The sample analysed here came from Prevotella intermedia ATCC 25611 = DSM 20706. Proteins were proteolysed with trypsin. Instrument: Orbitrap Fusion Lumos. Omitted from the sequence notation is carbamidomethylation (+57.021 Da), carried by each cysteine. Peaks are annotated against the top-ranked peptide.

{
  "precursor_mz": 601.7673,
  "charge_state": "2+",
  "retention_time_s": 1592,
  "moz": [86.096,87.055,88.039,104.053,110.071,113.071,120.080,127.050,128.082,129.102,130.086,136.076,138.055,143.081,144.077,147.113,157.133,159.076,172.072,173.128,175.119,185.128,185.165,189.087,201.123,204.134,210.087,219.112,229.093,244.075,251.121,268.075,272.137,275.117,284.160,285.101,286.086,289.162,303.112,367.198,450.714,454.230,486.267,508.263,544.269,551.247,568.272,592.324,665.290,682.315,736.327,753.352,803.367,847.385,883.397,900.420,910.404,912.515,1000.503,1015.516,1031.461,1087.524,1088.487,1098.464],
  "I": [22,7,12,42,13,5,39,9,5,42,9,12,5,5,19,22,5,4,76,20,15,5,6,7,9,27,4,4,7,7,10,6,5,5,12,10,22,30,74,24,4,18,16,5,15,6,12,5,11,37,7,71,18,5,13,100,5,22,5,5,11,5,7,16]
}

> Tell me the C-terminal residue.
Lysine (K)

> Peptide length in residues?
The peptide has 11 residues.

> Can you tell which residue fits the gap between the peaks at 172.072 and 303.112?
The gap is 131.040, which matches methionine (M), residue mass 131.040.

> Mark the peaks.
147.113 (y1), 204.134 (y2), 367.198 (y3), 454.230 (y4), 568.272 (y5), 682.315 (y6), 753.352 (y7), 900.420 (y8), 450.714 (y8^2), 1031.461 (y9), 1088.487 (y10), 172.072 (b2), 303.112 (b3), 129.102 (y1-H2O), 130.086 (y1-NH3), 551.247 (y5-NH3), 665.290 (y6-NH3), 736.327 (y7-NH3), 883.397 (y8-NH3), 285.101 (b3-H2O), 286.086 (b3-NH3), 87.055 (a1), 144.077 (a2), 275.117 (a3), 219.112 (internal FA), 229.093 (internal NN), 104.053 (immonium M), 120.080 (immonium F), 136.076 (immonium Y)

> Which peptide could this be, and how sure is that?
- NGMFANNSYGK (99%)

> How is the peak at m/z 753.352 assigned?
m/z 753.352: y7, the last 7 residues (ANNSYGK), charge 1+.

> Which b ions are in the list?
b2 and b3.

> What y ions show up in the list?
y1, y2, y3, y4, y5, y6, y7, y8, y9 and y10.

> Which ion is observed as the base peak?
mz=900.420; ion=y8; description=the last 8 residues (FANNSYGK), charge 1+